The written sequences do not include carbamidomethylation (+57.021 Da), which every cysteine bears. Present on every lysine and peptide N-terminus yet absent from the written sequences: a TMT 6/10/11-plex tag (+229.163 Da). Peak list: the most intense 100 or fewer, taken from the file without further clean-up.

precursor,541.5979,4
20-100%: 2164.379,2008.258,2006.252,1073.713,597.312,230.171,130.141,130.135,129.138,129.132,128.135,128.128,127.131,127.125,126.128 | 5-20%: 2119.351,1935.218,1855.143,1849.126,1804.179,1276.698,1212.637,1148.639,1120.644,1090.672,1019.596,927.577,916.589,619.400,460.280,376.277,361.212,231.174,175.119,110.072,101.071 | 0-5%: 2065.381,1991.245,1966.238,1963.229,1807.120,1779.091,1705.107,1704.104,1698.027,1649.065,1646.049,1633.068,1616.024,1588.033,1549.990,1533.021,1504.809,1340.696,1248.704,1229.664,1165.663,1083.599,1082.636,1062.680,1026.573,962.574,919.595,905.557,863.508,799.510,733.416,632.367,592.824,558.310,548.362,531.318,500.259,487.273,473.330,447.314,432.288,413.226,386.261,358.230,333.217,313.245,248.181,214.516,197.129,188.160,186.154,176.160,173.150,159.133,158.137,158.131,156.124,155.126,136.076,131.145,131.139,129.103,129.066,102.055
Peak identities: y1 +K (376.277) | y2 +A (447.314) | y3 +T (548.362) | y4 +A (619.400) | y6 +PK (1073.713) | y9 +TTK (1633.068) | y10 +A (1704.104) | b1 +M (361.212) | b2 +V (460.280) | b3 +A (531.318) | b4 +T (632.367) | b5 +T (733.416) | b6 +K (1090.672) | b9 +PKA (1616.024) | b9-18(2+) (799.510) | a1 (333.217) | a2 (432.288) | a6 (1062.680) | a9 (1588.033) | tag ion (230.171) | tag reporter (126.128) | tag reporter (127.125) | tag reporter (127.131) | tag reporter (128.128) | tag reporter (128.135) | tag reporter (129.132) | tag reporter (129.138) | tag reporter (130.135) | tag reporter (130.141) | tag reporter (131.139) | tag reporter (131.145) | tag ion isotope (231.174) | y10 isotope (1705.107)
Best hit: MVATTKPKATAK (90%)
Modifications: only the fixed ones
Elemental formula: C86[13C]16H179N19[15N]4O24S
Precursor error: -0.3 ppm
Share of listed intensity explained: 58%
From protein: Nucleolar and coiled-body phosphoprotein 1 (NOLC1, Q14978)
Position in protein: 441-452
Taxon: Homo sapiens

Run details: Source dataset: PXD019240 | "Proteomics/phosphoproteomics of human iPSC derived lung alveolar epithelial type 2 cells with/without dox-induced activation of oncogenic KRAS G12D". The sample material stems from Homo sapiens. Recorded for this sample: strain: iPSC line with NKX2-1 GFP and SFTPC tdTomato reporters; material: iPSC-derived alveolar epithelial type 2 cells; genotype: doxycycline-inducible KRAS G12D in AAVS1; extract: whole proteome; tmt mix: doxycycline vs vehicle. The proteins had been digested by trypsin. Spectra from Q Exactive HF-X. The software merged each recognised isotope cluster into one peak at charge 1.